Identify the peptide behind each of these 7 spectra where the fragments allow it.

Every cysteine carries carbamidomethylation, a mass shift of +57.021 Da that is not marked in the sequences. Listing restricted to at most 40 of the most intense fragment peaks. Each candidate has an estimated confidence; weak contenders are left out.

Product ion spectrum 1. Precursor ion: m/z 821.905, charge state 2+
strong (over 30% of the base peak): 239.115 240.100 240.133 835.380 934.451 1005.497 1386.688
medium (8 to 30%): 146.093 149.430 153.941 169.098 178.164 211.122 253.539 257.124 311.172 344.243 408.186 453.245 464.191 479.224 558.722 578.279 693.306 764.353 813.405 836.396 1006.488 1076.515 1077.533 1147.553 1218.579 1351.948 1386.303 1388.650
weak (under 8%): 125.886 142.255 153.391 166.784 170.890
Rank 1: QQPAAAAAVAADSSAADK (0.99)
Ion assignments: 169.098 [internal-PA], 239.115 [b2-H2O], 240.100 [b2-NH3], 240.133 [internal-PAA], 257.124 [b2], 311.172 [internal-PAAA], 408.186 [b4-NH3], 453.245 [internal-PAAAAA], 479.224 [b5-NH3], 578.279 [y6], 693.306 [y7], 764.353 [y8], 813.405 [precursor-NH3++], 835.380 [y9], 934.451 [y10], 1005.497 [y11], 1076.515 [y12], 1147.553 [y13], 1386.688 [y16]

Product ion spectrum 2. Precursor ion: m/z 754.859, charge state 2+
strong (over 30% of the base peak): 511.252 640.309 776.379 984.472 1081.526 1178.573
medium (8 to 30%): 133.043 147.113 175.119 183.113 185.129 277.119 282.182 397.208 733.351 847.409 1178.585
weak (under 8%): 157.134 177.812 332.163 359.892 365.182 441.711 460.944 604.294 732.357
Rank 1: LGCPPHAGGGIGMER (0.90)
Ion assignments: 133.043 [imm. C(cam)], 175.119 [y1], 733.351 [b7], 776.379 [y8], 847.409 [y9], 984.472 [y10], 1081.526 [y11], 1178.573 [y12]

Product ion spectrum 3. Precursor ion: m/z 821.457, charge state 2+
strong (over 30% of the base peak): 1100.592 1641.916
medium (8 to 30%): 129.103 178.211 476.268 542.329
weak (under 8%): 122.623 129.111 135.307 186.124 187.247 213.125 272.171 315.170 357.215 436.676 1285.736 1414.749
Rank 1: KVEGKPWLLDGFPR (0.90)
Ion assignments: 186.124 [internal-GK], 272.171 [y2], 357.215 [b3], 476.268 [y4], 542.329 [b5], 1100.592 [y9], 1414.749 [y12], 1641.916 [precursor]

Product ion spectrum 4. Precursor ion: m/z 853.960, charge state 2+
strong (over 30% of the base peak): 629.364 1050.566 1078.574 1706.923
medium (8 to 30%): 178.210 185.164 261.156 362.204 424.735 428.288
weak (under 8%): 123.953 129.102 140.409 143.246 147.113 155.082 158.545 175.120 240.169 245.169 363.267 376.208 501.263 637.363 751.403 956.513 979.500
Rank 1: RVHLMNPMVPGLTGGK (0.90)
Ion assignments: 129.102 [y1-H2O], 147.113 [y1], 155.082 [internal-PG], 261.156 [y3], 362.204 [y4], 376.208 [b3-NH3], 629.364 [y7], 637.363 [b5], 751.403 [b6], 956.513 [y10], 979.500 [b8], 1050.566 [a9], 1078.574 [b9], 1706.923 [precursor]

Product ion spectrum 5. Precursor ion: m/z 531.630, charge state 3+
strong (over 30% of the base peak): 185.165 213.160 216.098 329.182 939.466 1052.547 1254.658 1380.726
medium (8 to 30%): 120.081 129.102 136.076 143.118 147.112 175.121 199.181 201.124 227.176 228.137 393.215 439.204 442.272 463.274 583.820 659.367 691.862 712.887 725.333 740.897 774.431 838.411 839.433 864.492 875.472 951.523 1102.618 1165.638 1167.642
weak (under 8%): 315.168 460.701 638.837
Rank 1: IVSQLLTLM[+15.9949]DGMKK (0.90); or IVSQLLTLMDGM[+15.9949]KK (0.05)
Ion assignments (top candidate): 129.102 [y1-H2O], 147.112 [y1], 185.165 [a2], 199.181 [internal-LL-CO], 213.160 [b2], 216.098 [internal-SQ], 227.176 [internal-LL], 315.168 [internal-VSQ], 329.182 [internal-SQL], 463.274 [y4], 638.837 [y11-NH3++], 725.333 [y6], 838.411 [y7], 875.472 [y8-CH4SO], 939.466 [y8], 1052.547 [y9], 1165.638 [y10], 1380.726 [y12]

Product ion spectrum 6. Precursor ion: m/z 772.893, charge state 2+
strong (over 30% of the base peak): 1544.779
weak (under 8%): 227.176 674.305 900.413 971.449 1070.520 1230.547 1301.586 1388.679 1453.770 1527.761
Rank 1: LLACVASRPGQCGR (0.60); or other (0.40)
Ion assignments: 227.176 [b2], 674.305 [y6], 900.413 [y8-NH3], 971.449 [y9-NH3], 1070.520 [y10-NH3], 1230.547 [y11-NH3], 1301.586 [y12-NH3], 1544.779 [precursor]

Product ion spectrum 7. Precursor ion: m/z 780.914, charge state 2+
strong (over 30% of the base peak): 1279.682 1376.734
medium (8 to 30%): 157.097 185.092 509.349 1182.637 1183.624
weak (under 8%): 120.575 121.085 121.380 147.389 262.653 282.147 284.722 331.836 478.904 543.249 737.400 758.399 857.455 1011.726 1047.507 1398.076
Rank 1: SPPPPEVVNAMPVAR (0.90)
Ion assignments: 157.097 [a2], 185.092 [b2], 282.147 [b3], 737.400 [y14++], 758.399 [y7], 857.455 [y8], 1182.637 [y11], 1279.682 [y12], 1376.734 [y13]

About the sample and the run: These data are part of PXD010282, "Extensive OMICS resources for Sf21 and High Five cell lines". Species in the dataset: Spodoptera frugiperda and Trichoplusia ni. Protein digestion was performed with trypsin. The peak lists were processed by MaxQuant, which moves fragments of known charge to their 1+ m/z.